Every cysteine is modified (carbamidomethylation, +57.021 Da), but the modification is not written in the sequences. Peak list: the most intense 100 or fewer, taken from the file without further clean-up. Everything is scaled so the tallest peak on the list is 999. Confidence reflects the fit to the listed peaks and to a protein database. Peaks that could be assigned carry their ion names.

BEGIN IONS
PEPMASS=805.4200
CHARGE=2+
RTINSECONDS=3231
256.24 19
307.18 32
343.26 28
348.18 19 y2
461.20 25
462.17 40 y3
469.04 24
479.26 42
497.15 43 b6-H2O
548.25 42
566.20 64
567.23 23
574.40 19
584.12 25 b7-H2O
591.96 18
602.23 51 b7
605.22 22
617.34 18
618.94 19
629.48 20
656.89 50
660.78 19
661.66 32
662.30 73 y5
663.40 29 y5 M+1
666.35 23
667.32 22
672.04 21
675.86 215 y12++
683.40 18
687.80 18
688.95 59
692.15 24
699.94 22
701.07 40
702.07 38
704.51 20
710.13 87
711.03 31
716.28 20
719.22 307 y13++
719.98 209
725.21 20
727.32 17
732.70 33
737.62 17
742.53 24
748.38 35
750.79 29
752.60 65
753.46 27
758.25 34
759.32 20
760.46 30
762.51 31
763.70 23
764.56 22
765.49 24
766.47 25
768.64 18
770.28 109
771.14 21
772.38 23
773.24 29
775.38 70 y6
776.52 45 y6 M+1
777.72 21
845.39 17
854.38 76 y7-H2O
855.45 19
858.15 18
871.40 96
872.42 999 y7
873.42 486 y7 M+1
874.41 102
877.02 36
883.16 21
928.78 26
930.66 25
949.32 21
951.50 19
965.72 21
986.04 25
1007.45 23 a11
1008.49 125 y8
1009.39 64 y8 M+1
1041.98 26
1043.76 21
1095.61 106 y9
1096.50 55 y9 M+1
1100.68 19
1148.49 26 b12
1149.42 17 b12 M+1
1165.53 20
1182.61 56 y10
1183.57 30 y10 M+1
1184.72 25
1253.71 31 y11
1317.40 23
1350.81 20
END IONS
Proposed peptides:
  GDSPASSK[+8.0142]PISINYR[+10.0083] [confident, 99%]
PTMs: a heavy SILAC label on K8 and a heavy SILAC label on R15
Molecular formula: C56[13C]12H110N14[15N]6O24
Bonds covered: 11 of 14
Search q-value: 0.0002
Organism: Homo sapiens
Observed mass: 1608.825 Da
Order not shown by the fragments: G1-D2, S11-I12, Y14-R15

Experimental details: Species sampled: Homo sapiens. Conditions of this sample: strain: RPE-1; material: cell lysate; extract: GFP nanotrap immunoprecipitation; silac channels: GFP (light), GFP-SNX3 (medium), GFP-SNX12 (heavy). Proteolytic enzyme: trypsin. Measured on LTQ Orbitrap Velos (CID). Expect fragment mass errors of up to 0.5 m/z.